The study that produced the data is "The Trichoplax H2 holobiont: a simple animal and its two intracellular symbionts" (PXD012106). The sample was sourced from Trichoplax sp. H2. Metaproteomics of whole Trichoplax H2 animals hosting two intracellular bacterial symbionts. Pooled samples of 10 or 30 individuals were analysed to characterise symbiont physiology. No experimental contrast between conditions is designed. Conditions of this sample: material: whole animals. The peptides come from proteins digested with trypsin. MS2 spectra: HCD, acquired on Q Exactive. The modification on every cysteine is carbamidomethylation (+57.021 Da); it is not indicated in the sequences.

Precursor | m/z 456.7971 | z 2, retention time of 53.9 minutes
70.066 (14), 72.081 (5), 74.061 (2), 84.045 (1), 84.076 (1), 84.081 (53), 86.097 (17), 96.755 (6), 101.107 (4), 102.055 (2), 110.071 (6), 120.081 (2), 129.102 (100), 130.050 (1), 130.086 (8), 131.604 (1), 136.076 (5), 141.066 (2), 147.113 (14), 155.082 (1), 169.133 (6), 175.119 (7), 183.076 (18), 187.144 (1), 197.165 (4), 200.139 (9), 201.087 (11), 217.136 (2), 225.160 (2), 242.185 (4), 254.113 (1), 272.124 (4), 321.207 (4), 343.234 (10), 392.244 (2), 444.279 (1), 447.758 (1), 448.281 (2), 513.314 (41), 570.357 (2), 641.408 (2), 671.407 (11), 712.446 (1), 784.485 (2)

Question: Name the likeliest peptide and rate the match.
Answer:
* KLGAVTPVK, almost certain, 98%

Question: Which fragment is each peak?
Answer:
y1-H2O: 129.102
imm(K-NH3): 84.081
imm(L/I): 86.097
imm(P): 70.066
y1: 147.113
y7: 671.407
y3: 343.234
y1-NH3: 130.086
imm(V): 72.081
b2: 242.185
a1: 101.107
imm(T): 74.061
y8: 784.485
b6: 570.357
precursor-NH3++: 448.281
b2-NH3: 225.160
y4: 444.279

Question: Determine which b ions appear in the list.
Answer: b2 and b6.

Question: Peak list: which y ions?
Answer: y1, y3, y4, y7 and y8.

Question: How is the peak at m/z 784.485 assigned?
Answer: The ion observed at m/z 784.485 is y8. It represents the last 8 residues (LGAVTPVK), charge 1+.

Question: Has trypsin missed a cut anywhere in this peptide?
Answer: After K1; 1 in total.